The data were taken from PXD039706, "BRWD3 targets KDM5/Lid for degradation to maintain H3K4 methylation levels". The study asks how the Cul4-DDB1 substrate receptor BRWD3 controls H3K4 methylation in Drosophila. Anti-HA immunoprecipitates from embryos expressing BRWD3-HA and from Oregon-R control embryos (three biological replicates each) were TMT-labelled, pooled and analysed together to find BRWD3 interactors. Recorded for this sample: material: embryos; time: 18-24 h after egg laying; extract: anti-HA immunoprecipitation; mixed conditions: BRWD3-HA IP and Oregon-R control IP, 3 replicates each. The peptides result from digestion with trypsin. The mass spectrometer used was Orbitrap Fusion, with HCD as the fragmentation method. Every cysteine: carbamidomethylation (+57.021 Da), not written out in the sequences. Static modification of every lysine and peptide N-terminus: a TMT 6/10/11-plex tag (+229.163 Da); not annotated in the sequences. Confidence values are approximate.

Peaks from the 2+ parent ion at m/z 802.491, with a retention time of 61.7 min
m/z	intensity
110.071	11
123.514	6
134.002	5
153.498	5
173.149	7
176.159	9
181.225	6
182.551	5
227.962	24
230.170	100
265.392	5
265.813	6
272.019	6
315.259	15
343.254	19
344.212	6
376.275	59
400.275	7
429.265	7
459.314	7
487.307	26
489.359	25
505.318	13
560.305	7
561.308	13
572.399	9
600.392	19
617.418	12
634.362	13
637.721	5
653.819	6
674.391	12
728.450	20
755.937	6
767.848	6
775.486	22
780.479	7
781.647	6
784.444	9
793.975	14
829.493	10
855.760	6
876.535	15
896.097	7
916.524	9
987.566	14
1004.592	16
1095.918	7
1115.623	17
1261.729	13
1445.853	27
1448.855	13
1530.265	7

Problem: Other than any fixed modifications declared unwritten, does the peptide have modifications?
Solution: Nope.

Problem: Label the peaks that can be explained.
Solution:
376.275 y1
489.359 y2
617.418 y3
775.486 y5
876.535 y6
1004.592 y7
1261.729 y10
343.254 b1
400.275 b2
487.307 b3
600.392 b4
728.450 b5
829.493 b6
916.524 b7
987.566 b8
1115.623 b9
315.259 a1
459.314 a3
572.399 a4
793.975 precursor-NH3^2
230.170 tag ion

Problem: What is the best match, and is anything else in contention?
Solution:
1. LGSIQTSAQLK (99%)

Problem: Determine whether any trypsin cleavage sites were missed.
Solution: No, none.

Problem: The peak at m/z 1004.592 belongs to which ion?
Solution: The ion y7 gives the peak at m/z 1004.592; it corresponds to the last 7 residues (QTSAQLK), charge 1+.